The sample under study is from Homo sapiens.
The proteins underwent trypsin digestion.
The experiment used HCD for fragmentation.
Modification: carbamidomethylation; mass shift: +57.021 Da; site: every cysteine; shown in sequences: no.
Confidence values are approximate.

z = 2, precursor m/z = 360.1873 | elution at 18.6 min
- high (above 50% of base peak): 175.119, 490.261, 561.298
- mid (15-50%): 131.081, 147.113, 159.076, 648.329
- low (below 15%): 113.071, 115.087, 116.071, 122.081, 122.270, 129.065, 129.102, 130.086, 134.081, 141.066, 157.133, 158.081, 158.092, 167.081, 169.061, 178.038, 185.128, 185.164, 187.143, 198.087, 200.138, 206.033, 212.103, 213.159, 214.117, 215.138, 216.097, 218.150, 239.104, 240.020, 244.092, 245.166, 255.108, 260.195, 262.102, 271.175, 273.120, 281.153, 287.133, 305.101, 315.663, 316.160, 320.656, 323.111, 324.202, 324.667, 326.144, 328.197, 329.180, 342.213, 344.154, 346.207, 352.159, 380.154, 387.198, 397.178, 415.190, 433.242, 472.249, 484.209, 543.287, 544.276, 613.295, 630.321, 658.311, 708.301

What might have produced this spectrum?
ASAGSQAK
ID confidence: 99%

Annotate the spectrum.
int. AG 129.065; y1-H2O 129.102; y1-NH3 130.086; a2 131.081; b2-H2O 141.066; y1 147.113; b2 159.076; int. SQ-H2O 198.087; y2-H2O 200.138; b3-H2O 212.103; int. SQ 216.097; y2 218.150; int. GSQ-H2O 255.108; int. GSQ 273.120; y6++ 281.153; b4 287.133; y7-H2O++ 315.663; y7++ 324.667; y3-H2O 328.197; y3-NH3 329.180; int. AGSQ 344.154; y3 346.207; y4 433.242; y5-H2O 472.249; b6-H2O 484.209; y5 490.261; y6-H2O 543.287; y6-NH3 544.276; y6 561.298; y7-H2O 630.321; y7 648.329